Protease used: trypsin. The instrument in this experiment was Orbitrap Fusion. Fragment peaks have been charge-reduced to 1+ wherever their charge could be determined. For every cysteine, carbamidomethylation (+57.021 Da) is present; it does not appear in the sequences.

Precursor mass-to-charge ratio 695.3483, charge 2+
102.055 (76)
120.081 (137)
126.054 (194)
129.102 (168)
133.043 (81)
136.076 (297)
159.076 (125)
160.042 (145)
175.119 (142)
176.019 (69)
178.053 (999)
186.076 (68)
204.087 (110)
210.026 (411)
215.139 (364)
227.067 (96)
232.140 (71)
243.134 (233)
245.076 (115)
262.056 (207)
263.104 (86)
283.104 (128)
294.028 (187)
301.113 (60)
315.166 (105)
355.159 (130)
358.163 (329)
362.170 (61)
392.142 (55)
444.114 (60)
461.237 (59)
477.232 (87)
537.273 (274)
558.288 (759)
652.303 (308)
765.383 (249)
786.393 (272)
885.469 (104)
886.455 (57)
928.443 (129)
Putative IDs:
#1 LEDFVVEPQEGK (99%)
Molecular formula: C62H96N14O22 | Bond coverage: 6 of 11 | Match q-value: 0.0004 | Neutral mass: 1388.682 Da | Residues whose order the peaks leave open: L1-E2, V6-E7, Q9-K12
Peak annotations:
102.055 (76) immonium E
120.081 (137) immonium F
126.054 (194) none
129.102 (168) y1-H2O
133.043 (81) none
136.076 (297) none
159.076 (125) none
160.042 (145) none
175.119 (142) none
176.019 (69) none
178.053 (999) none
186.076 (68) none
204.087 (110) none
210.026 (411) none
215.139 (364) a2
227.067 (96) none
232.140 (71) none
243.134 (233) b2
245.076 (115) none
262.056 (207) none
263.104 (86) none
283.104 (128) none
294.028 (187) none
301.113 (60) none
315.166 (105) y3-H2O
355.159 (130) internal-EPQ
358.163 (329) b3
362.170 (61) internal-DFV
392.142 (55) internal-EDF
444.114 (60) none
461.237 (59) y4
477.232 (87) none
537.273 (274) none
558.288 (759) y5
652.303 (308) none
765.383 (249) none
786.393 (272) y7
885.469 (104) y8
886.455 (57) none
928.443 (129) none